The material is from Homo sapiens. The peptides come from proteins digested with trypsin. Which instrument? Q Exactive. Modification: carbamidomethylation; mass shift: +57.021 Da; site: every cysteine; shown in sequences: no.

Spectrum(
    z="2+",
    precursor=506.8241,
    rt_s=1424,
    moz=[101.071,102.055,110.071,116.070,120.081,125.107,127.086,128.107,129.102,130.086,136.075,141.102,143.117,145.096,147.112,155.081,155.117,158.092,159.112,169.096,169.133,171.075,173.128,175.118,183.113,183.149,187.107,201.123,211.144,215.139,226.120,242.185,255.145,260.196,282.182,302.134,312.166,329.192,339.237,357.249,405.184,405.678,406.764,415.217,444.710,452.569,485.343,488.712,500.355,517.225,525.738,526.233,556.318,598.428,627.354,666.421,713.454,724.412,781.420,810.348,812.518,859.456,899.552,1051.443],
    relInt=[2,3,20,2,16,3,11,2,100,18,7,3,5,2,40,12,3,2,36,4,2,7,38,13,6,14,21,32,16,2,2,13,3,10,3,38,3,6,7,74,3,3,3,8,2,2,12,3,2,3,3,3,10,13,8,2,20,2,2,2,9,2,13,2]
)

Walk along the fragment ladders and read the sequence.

The uncharged mass of the precursor at m/z 506.8241 (2+) is 1011.634 Da.

The y series goes from the C-terminus, and its starting value is water plus a proton (19.018):
y1 147.112: +128.094 = K
y2 260.196: +113.084 = L/I
y3 357.249: +97.053 = P
y4 485.343: +128.094 = K
y5 598.428: +113.085 = L/I
y6 713.454: +115.026 = D
y7 812.518: +99.064 = V
y8 899.552: +87.034 = S
Whole peptide (MH+) minus the last y ion: 113.09 = L/I

b ladder (N-terminus first), start = proton (1.007):
b2 201.123: +200.116 = a gap that fits L/I + S, or T + V (order open)
b4 415.217: +214.094 = a gap that fits D + V (order open)

The peptide LSVDLKPLK is the match, with a theoretical mass of 1011.633 Da. The ladders do not distinguish L from I.

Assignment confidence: 0.99
Marked peaks: [(129.10, "y1-H2O+"), (130.09, "y1-NH3+"), (147.11, "y1+"), (159.11, "int(SV-CO)"), (169.10, "int(SV-H2O)"), (173.13, "a2+"), (183.11, "b2-H2O+"), (183.15, "int(PL-CO)"), (187.11, "int(SV)"), (201.12, "b2+"), (211.14, "int(PL)"), (242.19, "y2-H2O+"), (260.20, "y2+"), (282.18, "b3-H2O+"), (302.13, "int(SVD)"), (339.24, "y3-H2O+"), (357.25, "y3+"), (406.76, "y7++"), (415.22, "b4+"), (485.34, "y4+"), (598.43, "y5+"), (713.45, "y6+"), (812.52, "y7+"), (899.55, "y8+")]